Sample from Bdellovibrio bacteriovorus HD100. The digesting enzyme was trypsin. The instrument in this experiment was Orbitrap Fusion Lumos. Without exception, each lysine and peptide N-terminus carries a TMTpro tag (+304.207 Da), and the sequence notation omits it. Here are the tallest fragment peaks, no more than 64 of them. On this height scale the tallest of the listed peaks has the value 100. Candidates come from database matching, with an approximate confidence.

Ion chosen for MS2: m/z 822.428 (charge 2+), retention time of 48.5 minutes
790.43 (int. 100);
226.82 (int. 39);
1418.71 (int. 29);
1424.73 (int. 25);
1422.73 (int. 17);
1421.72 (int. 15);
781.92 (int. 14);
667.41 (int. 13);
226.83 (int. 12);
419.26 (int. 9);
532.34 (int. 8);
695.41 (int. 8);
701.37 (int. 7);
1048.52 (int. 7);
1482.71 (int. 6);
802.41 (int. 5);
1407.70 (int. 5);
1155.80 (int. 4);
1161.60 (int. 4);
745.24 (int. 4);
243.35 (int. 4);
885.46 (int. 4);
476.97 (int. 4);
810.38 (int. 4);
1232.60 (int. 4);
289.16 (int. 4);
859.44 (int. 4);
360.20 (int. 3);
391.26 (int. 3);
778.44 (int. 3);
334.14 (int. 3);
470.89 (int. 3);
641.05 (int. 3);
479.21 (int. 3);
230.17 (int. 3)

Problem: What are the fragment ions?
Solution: [(289.16, "y2"), (360.20, "y3"), (701.37, "y6"), (802.41, "y7"), (419.26, "b1"), (532.34, "b2"), (695.41, "b3"), (885.46, "y8-CH4SO"), (1048.52, "y9-CH4SO"), (1161.60, "y10-CH4SO"), (778.44, "b4-CH4SO"), (391.26, "a1"), (667.41, "a3"), (790.43, "parent-CH4SO 2+")]

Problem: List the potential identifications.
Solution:
- NLYM[+15.9949]TNINANR [very high, 99%]

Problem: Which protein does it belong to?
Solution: Flagellin (B9G79_16260, A0A1Z3NC17), residues 17 to 27 (other genes whose proteins hold it: 1).

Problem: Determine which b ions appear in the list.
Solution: b1, b2 and b3.

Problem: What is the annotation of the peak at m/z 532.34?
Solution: It is b2 at m/z 532.34: the first 2 residues (NL), charge 1+.